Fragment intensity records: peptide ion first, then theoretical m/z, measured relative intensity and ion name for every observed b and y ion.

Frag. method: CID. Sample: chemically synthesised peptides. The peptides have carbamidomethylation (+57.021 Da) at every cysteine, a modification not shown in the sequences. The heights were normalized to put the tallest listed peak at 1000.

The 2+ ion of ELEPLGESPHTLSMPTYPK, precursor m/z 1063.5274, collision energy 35
407.23;20 [y3] 508.28;10 [y4] 587.80;20 [y10²⁺] 605.33;210 [y5] 639.33;10 [b6]
736.37;50 [y6] 768.38;50 [b7] 772.87;60 [y14²⁺] 823.40;150 [y7] 855.41;60 [b8]
877.94;1000 [y16²⁺] 936.49;70 [y8] 941.95;10 [b17²⁺] 942.46;80 [y17²⁺] 999.01;60 [y18²⁺]
1037.53;70 [y9] 1089.52;20 [b10] 1174.59;40 [y10] 1190.57;30 [b11] 1271.65;360 [y11]
1303.65;100 [b12] 1358.68;290 [y12] 1390.68;30 [b13] 1487.72;60 [y13] 1521.73;120 [b14]
1544.74;110 [y14] 1719.83;20 [b16] 1754.88;50 [y16] 1882.89;80 [b17] 1883.92;40 [y17]

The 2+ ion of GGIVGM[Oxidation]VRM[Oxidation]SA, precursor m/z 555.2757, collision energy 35
177.09;20 [y2] 228.13;210 [b3] 324.12;50 [y3] 327.20;150 [b4] 363.67;20 [y6²⁺]
384.22;40 [b5] 392.18;10 [y7²⁺] 393.72;20 [b8²⁺] 441.71;580 [y8²⁺] 467.24;200 [b9²⁺]
480.22;350 [y4] 498.25;290 [y9²⁺] 510.75;430 [b10²⁺] 526.77;210 [y10²⁺] 531.26;120 [b6]
579.29;180 [y5] 630.33;190 [b7] 726.33;130 [y6] 783.35;1000 [y7] 786.43;120 [b8]
882.42;240 [y8] 933.46;70 [b9]

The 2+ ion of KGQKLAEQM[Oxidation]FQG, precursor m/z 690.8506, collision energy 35
314.18;43 [b3] 351.17;64 [y3] 378.22;11 [b7²⁺] 442.28;149 [b4] 498.20;106 [y4]
515.77;43 [b9²⁺] 534.26;74 [y9²⁺] 555.36;138 [b5] 589.31;245 [b10²⁺] 598.29;181 [y10²⁺]
626.40;489 [b6] 653.33;1000 [b11²⁺] 755.44;309 [b7] 826.34;96 [y7] 883.50;181 [b8]
939.42;85 [y8] 1030.54;181 [b9] 1067.52;21 [y9] 1177.60;149 [b10] 1252.60;128 [y11]